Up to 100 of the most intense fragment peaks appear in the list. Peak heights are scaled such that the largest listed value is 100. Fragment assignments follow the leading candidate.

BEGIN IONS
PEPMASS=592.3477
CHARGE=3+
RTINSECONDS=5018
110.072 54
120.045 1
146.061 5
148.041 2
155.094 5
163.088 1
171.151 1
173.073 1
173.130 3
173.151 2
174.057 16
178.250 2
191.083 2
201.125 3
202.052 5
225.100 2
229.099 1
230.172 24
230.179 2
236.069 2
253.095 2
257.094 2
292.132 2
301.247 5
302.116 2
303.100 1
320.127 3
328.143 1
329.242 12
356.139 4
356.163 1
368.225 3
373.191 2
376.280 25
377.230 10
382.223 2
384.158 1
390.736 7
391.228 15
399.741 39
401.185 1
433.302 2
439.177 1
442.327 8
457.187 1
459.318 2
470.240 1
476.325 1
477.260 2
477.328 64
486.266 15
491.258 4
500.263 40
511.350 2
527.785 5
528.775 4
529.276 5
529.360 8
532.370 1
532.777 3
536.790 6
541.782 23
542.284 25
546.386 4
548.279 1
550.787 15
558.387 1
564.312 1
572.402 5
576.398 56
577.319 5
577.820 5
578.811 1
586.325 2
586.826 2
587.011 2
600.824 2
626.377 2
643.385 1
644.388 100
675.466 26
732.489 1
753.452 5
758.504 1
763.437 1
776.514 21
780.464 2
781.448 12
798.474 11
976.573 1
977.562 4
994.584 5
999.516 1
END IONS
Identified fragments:
* 376.280 = y1 +K(tmt)
* 477.328 = y2 +T
* 576.398 = y3 +V
* 675.466 = y4 +V
* 776.514 = y5 +T
* 994.584 = y6 +W(diox)
* 329.242 = b1 +(tmt)-V
* 442.327 = b2 +L
* 529.360 = b3 +S
* 644.388 = b4 +D
* 781.448 = b5 +H
* 391.228 = b5^2+
* 999.516 = b6 +W(diox)
* 500.263 = b6^2+
* 550.787 = b7^2+ +T
* 459.318 = y2-H2O
* 558.387 = y3-H2O
* 758.504 = y5-H2O
* 976.573 = y6-H2O
* 977.562 = y6-NH3
* 511.350 = b3-H2O
* 626.377 = b4-H2O
* 763.437 = b5-H2O
* 382.223 = b5-H2O^2+
* 491.258 = b6-H2O^2+
* 541.782 = b7-H2O^2+
* 301.247 = a1
* 753.452 = a5
* 173.130 = int LS-CO
* 201.125 = int LS
* 225.100 = int DH-CO
* 253.095 = int DH
* 292.132 = int W(diox)T-CO
* 302.116 = int W(diox)T-H2O
* 320.127 = int W(diox)T
* 328.143 = int HW(diox)-CO
* 356.139 = int HW(diox)
* 439.177 = int HW(diox)T-H2O
* 457.187 = int HW(diox)T
* 110.072 = imm H
* 230.172 = intact tag
* 542.284 = b7-H2O^2+ isotope
Leading candidate: (tmt)-VLSDHW(diox)TVVTK(tmt)
Confidence: fairly confident
Mods: a TMT 6/10/11-plex tag on the N-terminus, dioxidation on W6 and a TMT 6/10/11-plex tag on K11
Chemical formula: C75[13C]8H133N17[15N]2O23
Precursor error: +10.2 ppm
Bonds covered: 10 of 10
From protein: Methionine aminopeptidase (map, B8G1Y8)
Protein positions: 213-223
Taxon: Desulfitobacterium hafniense
Precursor neutral mass: 1774.021 Da

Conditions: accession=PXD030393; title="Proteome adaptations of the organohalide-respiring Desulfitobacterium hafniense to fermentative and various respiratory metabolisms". Material from Desulfitobacterium hafniense DCB-2 was analysed. Conditions of this sample: strain: DCB-2; material: cells; extract: OFF-Gel peptide fraction; fraction: 09. enzyme=trypsin. Mass spectrometer: Orbitrap Fusion Lumos. Fragmentation method: HCD.